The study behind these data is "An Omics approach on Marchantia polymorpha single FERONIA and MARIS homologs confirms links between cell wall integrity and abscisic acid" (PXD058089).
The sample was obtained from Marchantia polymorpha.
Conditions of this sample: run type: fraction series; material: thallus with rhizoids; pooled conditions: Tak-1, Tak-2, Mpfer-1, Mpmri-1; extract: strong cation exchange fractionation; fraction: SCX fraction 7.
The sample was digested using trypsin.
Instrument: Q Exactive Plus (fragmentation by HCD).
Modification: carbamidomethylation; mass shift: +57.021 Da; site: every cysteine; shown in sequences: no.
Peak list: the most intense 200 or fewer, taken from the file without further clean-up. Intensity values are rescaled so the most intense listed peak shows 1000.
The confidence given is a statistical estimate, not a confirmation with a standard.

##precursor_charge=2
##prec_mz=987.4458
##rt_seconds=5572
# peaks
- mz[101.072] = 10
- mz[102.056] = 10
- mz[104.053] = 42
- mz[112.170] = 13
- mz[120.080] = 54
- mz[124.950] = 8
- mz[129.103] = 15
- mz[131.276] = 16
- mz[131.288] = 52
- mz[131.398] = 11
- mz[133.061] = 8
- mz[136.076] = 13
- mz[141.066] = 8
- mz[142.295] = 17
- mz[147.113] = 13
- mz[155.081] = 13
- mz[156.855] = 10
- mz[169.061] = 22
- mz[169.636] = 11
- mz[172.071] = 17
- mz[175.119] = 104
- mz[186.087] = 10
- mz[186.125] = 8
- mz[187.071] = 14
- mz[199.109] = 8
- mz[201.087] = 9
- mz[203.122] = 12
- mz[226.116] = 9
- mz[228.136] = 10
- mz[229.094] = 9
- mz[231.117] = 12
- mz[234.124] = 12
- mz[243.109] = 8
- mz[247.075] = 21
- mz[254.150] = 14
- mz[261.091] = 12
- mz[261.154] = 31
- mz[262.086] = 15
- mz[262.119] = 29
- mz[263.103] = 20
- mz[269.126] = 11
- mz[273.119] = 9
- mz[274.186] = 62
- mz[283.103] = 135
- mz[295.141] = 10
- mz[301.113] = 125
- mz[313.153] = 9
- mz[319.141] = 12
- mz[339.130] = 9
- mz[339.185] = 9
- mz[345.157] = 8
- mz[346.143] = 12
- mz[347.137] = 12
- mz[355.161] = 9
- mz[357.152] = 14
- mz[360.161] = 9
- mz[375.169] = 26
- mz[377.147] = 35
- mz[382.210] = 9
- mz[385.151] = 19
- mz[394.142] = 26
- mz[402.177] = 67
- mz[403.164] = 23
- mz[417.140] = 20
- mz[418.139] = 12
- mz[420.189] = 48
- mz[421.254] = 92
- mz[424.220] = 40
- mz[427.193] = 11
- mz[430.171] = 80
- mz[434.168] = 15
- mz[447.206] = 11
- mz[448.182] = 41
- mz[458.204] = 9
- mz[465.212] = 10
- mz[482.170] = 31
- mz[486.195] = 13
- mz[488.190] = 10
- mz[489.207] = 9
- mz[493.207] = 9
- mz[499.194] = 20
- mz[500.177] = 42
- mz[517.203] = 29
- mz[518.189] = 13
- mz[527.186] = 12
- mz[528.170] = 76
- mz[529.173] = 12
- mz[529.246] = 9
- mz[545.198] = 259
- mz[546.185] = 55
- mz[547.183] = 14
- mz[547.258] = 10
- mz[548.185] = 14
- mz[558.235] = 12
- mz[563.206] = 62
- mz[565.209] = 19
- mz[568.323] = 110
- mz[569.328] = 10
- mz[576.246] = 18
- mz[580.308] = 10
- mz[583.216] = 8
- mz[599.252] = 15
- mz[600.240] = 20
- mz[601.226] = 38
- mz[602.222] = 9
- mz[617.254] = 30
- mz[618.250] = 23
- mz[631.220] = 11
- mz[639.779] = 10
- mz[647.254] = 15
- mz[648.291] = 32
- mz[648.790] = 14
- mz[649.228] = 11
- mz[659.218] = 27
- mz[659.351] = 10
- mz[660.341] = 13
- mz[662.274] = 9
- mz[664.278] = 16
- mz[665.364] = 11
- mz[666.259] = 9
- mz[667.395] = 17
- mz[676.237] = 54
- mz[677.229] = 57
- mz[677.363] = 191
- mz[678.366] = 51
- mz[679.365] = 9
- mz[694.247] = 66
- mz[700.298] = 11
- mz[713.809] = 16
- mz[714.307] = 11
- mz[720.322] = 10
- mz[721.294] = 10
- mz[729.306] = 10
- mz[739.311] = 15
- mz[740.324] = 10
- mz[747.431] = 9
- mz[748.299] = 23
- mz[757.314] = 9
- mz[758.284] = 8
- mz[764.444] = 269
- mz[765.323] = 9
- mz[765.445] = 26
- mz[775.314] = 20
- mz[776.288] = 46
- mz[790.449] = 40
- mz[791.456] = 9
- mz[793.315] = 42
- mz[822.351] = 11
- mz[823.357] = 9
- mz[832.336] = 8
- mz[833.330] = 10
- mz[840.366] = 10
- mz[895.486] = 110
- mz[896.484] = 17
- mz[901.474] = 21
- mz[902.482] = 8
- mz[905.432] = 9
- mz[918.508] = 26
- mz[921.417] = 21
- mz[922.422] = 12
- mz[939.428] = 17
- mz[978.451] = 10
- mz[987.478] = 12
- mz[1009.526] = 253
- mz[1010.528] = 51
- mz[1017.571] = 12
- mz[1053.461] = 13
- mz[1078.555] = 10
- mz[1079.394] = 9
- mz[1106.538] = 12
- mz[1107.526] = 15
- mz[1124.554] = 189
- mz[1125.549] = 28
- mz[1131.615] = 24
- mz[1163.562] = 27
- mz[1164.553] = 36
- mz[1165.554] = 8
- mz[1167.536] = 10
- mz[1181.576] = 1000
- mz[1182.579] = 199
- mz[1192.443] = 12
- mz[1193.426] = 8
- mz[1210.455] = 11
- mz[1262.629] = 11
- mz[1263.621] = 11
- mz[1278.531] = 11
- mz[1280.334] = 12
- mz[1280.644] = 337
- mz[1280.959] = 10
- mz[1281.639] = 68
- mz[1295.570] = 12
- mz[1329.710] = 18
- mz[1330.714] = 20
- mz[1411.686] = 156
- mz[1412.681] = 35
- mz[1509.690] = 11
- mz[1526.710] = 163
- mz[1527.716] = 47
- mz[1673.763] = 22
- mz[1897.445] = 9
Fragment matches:
175.119,y1+
274.186,y2+
421.254,y3+
568.323,y4+
667.395,y5+
764.444,y6+
895.486,y7+
1009.526,y8+
1124.554,y9+
1181.576,y10+
1280.644,y11+
1411.686,y12+
1526.710,y13+
187.071,b2+
301.113,b3+
448.182,b4+
563.206,b5+
694.247,b6+
793.315,b7+
1210.455,b11+
1107.526,y9-NH3+
1164.553,y10-NH3+
1263.621,y11-NH3+
1509.690,y13-NH3+
169.061,b2-H2O+
283.103,b3-H2O+
430.171,b4-H2O+
545.198,b5-H2O+
546.185,b5-NH3+
676.237,b6-H2O+
677.229,b6-NH3+
775.314,b7-H2O+
776.288,b7-NH3+
832.336,b8-H2O+
1192.443,b11-H2O+
1193.426,b11-NH3+
102.056,a1+
273.119,a3+
420.189,a4+
666.259,a6+
765.323,a7+
172.071,internal-GN
203.122,internal-MV-CO
231.117,internal-MV
234.124,internal-NF-CO
247.075,internal-DM
262.119,internal-NF
263.103,internal-FD
295.141,internal-FF
319.141,internal-GNF
346.143,internal-DMV
377.147,internal-NFD
394.142,internal-FDM
403.164,internal-DMVG
418.139,internal-GN[+0.9840]NM
434.168,internal-GNFD
493.207,internal-FDMV
104.053,immonium M
120.080,immonium F
547.183,b5-NH3+ iso1
569.328,y4+ iso1
765.445,y6+ iso1
896.484,y7+ iso1
1010.528,y8+ iso1
1125.549,y9+ iso1
1165.554,y10-NH3+ iso1
1182.579,y10+ iso1
1281.639,y11+ iso1
1412.681,y12+ iso1
1527.716,y13+ iso1
Putative peptide: EGNFDMVGN[+0.9840]NMPVFFVR (confidence 0.95)
PTMs: deamidation on N9
Chemical formula: C88H128N22O26S2
Calculated monoisotopic mass: 1972.8812 Da
Precursor error: -2.1 ppm
Bonds covered: 15 of 16
Precursor neutral mass: 1972.877 Da
Order taken from the database: E1-G2